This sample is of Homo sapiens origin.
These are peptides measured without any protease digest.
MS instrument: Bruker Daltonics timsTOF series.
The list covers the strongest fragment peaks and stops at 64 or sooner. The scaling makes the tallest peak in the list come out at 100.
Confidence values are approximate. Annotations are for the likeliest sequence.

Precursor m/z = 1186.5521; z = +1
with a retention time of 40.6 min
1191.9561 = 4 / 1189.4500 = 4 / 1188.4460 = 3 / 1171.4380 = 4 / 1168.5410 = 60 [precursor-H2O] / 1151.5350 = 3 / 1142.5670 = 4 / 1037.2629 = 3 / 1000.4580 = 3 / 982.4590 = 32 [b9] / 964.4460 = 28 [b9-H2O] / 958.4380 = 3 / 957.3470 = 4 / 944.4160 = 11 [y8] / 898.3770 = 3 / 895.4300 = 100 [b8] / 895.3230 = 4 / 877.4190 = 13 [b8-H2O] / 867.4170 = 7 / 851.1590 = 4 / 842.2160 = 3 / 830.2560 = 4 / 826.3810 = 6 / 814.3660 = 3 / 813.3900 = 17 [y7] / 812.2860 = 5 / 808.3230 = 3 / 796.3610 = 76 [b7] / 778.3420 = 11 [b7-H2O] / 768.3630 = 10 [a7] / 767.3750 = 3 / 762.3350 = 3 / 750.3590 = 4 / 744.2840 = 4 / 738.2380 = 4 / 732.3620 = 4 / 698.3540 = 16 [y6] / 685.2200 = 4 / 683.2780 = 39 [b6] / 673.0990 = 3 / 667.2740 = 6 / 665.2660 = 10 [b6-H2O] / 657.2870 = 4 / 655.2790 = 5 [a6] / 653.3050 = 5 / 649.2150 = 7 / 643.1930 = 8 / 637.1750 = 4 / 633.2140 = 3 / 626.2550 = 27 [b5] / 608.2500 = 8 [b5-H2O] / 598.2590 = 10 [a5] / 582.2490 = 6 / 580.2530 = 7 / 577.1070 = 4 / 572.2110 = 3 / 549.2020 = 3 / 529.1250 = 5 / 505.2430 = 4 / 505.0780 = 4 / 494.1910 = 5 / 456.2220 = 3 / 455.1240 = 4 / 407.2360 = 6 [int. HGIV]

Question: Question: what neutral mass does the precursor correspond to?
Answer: Taking the proton mass 1.00728 off the m/z and then multiplying by 1 gives 1185.545 Da.

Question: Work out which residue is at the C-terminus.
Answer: Tryptophan (W)

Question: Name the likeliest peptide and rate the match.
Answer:
  ELMDHGIVSW	firm

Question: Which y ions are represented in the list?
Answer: y6, y7 and y8.

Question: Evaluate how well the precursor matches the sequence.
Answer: A theoretical m/z of 1186.5561 puts the error at -3.4 ppm.

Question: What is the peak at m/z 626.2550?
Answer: m/z 626.2550 is assigned as b5, that is, the first 5 residues (ELMDH), charge 1+.

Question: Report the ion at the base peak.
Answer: The ion at m/z 895.4300 is b8, corresponding to the first 8 residues (ELMDHGIV), charge 1+.